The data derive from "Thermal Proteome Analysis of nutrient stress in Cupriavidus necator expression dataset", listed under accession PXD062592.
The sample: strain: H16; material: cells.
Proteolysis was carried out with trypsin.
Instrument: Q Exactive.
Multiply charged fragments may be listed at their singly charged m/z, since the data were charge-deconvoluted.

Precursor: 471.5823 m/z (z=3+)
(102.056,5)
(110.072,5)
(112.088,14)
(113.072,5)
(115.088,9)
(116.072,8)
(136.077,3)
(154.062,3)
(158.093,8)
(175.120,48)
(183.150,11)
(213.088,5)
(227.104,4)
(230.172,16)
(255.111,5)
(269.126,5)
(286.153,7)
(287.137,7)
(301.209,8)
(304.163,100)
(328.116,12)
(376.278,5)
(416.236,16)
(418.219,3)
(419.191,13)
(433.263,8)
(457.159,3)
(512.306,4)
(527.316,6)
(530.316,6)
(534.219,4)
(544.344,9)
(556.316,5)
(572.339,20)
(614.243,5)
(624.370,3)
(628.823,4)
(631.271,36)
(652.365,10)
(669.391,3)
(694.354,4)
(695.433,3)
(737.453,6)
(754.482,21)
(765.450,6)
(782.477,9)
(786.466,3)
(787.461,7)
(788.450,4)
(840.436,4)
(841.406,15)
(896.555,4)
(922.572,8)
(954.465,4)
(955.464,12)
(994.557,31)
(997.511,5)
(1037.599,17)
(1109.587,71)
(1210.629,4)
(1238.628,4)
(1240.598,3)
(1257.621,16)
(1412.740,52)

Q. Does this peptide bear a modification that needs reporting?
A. Yes, the peptide carries a TMT 6/10/11-plex tag on the N-terminus.

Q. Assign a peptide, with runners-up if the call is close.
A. (tmt)-ADRPIPDDER - 99%

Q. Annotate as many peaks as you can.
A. 102.056 immonium E, 112.088 immonium R-NH3, 158.093 y1-NH3, 175.120 y1, 213.088 PD internal, 230.172 cleaved tag, 286.153 y2-H2O, 287.137 y2-NH3, 301.209 b1, 304.163 y2, 328.116 PDD internal, 416.236 b2, 419.191 y3, 457.159 PDDE internal, 534.219 y4, 544.344 a3, 572.339 b3, 614.243 y5-NH3, 631.271 y5, 652.365 b4-NH3, 669.391 b4, 754.482 a5, 765.450 b5-NH3, 782.477 b5, 841.406 y7, 994.557 b7, 997.511 y8, 1109.587 b8, 1210.629 a9, 1238.628 b9, 1412.740 precursor

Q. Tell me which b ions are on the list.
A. b1, b2, b3, b4, b5, b7, b8 and b9.